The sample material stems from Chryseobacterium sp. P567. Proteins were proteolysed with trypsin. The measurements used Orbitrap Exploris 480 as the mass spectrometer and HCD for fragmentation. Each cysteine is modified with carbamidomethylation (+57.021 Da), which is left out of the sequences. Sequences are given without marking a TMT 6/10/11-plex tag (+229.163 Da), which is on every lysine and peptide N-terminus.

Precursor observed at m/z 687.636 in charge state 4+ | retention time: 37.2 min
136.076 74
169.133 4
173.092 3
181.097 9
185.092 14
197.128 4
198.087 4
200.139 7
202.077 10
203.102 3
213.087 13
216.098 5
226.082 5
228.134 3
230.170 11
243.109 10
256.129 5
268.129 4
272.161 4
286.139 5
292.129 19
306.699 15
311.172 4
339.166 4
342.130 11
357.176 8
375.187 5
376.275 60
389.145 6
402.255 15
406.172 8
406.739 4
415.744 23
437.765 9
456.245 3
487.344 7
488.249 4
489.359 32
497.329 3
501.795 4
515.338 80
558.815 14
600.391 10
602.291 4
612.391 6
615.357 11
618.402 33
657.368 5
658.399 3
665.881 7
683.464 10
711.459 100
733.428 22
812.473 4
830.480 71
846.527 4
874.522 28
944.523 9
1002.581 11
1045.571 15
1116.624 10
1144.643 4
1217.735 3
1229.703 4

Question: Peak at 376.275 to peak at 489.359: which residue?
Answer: Measured gap 113.084 versus residue mass 113.084: a match to leucine or isoleucine (L/I).

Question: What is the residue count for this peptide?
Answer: Number of residues: 21.

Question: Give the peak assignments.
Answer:
136.076 → immonium Y
169.133 → internal PV-CO
173.092 → internal TA
185.092 → internal PD-CO
197.128 → internal PV
198.087 → internal TN-H2O
200.139 → internal NI-CO
203.102 → internal TT
213.087 → internal PD
216.098 → internal TN
228.134 → internal NI
230.170 → tag ion
243.109 → internal QN
272.161 → internal TAV
292.129 → internal YQ
342.130 → internal PDE
375.187 → internal TTTA
376.275 → y1
402.255 → b2
406.172 → internal YQN
406.739 → y5-H2O²⁺
415.744 → y5²⁺
487.344 → a3
488.249 → internal PVYQ
489.359 → y2
497.329 → b3-H2O
515.338 → b3
600.391 → y3-H2O
602.291 → internal PVYQN
612.391 → b4
618.402 → y3
683.464 → a5
711.459 → b5
733.428 → y4
812.473 → y5-H2O
830.480 → y5
846.527 → a6
874.522 → b6
944.523 → y6
1002.581 → b7
1045.571 → y7
1116.624 → b8
1144.643 → y8
1229.703 → b9

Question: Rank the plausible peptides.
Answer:
1) ATIPVYQNITTTAVTNPDEIK (0.99)